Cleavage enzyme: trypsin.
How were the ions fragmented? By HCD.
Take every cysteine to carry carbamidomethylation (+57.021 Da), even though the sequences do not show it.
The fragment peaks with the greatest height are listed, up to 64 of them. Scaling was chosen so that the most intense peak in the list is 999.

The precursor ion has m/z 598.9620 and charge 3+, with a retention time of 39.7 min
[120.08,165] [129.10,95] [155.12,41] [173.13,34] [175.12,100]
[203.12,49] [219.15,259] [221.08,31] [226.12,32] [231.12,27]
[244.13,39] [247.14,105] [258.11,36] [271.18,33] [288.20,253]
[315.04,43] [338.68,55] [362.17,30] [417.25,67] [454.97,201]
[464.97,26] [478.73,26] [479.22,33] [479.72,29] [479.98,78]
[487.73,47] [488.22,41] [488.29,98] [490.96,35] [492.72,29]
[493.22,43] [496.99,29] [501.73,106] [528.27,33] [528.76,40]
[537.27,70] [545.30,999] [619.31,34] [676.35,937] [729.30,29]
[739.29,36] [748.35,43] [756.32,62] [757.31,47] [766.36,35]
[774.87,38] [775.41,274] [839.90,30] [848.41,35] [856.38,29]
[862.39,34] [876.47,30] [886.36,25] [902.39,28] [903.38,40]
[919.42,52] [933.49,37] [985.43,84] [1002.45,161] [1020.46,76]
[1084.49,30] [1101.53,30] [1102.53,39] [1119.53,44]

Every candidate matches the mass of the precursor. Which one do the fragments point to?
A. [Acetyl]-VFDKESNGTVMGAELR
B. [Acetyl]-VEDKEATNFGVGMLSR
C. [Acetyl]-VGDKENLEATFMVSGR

[Acetyl]-VFDKESNGTVMGAELR, candidate A.

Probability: 90%
Alternative assignments: VFDK[Acetyl]ESNGTVMGAELR - 10%
Ion assignments for the leading candidate: y5 at 545.30 | y6 at 676.35 | y7 at 775.41 | y2 at 288.20 | immonium F at 120.08 | b9-H2O at 1002.45 | b9-H2O²⁺ at 501.73 | y1 at 175.12 | b9 at 1020.46 | y3 at 417.25 | y6²⁺ at 338.68 | b8 at 919.42 | int(VM-CO) at 203.12 | b10 at 1119.53 | b6 at 748.35 | b10-H2O iso1 at 1102.53 | int(DK) at 244.13 | y9 at 933.49 | int(GAE) at 258.11 | b7 at 862.39 | y2-NH3 at 271.18 | b10-H2O at 1101.53 | b8-NH3 at 902.39 | int(VM) at 231.12